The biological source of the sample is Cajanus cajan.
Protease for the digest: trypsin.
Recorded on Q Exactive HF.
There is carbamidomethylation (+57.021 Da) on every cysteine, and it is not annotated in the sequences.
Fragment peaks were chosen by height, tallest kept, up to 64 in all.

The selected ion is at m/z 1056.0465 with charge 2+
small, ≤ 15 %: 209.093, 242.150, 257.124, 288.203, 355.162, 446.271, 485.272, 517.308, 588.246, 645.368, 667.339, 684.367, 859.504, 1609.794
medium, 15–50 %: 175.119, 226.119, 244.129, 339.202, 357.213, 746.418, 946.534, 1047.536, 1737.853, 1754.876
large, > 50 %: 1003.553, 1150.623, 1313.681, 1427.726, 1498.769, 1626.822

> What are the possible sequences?
DKIQQANYFGSLTQASAIR (prob. 0.99)

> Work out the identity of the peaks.
175.12 is y1, 226.12 is b2-18, 242.15 is internal IQ, 244.13 is b2, 257.12 is internal QQ, 288.20 is y2, 339.20 is b3-18, 357.21 is b3, 446.27 is y4, 485.27 is b4, 517.31 is y5, 645.37 is y6, 667.34 is b6-17, 684.37 is b6, 746.42 is y7, 859.50 is y8, 946.53 is y9, 1003.55 is y10, 1047.54 is precursor-17^2+, 1150.62 is y11, 1313.68 is y12, 1427.73 is y13, 1498.77 is y14, 1609.79 is y15-17, 1626.82 is y15, 1737.85 is y16-17, 1754.88 is y16

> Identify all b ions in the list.
b2, b3, b4 and b6.

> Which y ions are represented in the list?
y1, y2, y4, y5, y6, y7, y8, y9, y10, y11, y12, y13, y14, y15 and y16.